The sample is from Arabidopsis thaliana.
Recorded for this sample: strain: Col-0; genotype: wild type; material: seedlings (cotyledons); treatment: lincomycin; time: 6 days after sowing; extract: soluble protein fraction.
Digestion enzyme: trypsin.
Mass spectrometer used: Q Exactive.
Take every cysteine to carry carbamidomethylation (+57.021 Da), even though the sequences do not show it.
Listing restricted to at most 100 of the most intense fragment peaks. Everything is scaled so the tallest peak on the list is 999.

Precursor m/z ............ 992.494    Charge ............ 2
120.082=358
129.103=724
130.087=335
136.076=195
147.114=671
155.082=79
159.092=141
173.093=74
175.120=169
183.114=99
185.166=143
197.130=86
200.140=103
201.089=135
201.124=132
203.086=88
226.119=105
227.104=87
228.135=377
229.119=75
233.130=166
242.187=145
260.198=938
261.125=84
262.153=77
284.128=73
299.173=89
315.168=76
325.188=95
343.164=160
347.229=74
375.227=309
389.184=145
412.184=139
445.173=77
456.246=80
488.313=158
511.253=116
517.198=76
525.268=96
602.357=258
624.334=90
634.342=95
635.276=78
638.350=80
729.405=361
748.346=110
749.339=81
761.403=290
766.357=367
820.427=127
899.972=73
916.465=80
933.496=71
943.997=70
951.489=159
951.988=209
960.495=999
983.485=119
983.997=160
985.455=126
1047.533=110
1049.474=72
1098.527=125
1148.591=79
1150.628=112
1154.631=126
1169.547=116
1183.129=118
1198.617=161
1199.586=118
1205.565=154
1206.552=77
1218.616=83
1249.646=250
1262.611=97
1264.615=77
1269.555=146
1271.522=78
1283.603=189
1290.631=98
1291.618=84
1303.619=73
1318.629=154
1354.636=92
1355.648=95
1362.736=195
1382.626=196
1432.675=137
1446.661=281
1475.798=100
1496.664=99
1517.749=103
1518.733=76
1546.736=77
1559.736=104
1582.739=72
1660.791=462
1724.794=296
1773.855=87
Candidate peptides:
#1 EAFDFRPGM[+15.9949]MAINLDLK - leaning
#2 EAFDFRPGMM[+15.9949]AINLDLK - doubtful
The site of the modification is ambiguous.
Protein: S-adenosylmethionine synthase 3 (METK3, Q9SJL8); Position in protein: 339-355; Organism: Arabidopsis thaliana; Precursor neutral mass: 1982.973 Da
Assigned peaks (first sequence): Imm-F (120.08) | y1-H2O (129.10) | y1-NH3 (130.09) | y1 (147.11) | a2 (173.09) | b2 (201.09) | y2-H2O (242.19) | y2 (260.20) | internal AIN (299.17) | internal NLD (343.16) | y3 (375.23) | b4-H2O (445.17) | internal INLD (456.25) | y4 (488.31) | y5 (602.36) | b11 2+ (635.28) | y13-CH4SO 2+ (729.41) | b6-H2O (748.35) | b6-NH3 (749.34) | y13 2+ (761.40) | b6 (766.36) | precursor-CH4SO 2+ (960.50) | precursor-H2O 2+ (983.49) | precursor-NH3 2+ (984.00) | y9-NH3 (1047.53) | b9-H2O (1049.47) | y11-CH4SO (1154.63) | y11 (1218.62) | b11 (1269.56) | b12-CH4SO (1318.63) | a12 (1354.64) | a12 iso1 (1355.65) | b12 (1382.63) | b13-CH4SO (1432.68) | b13 (1496.66) | b15-CH4SO (1660.79) | b15 (1724.79)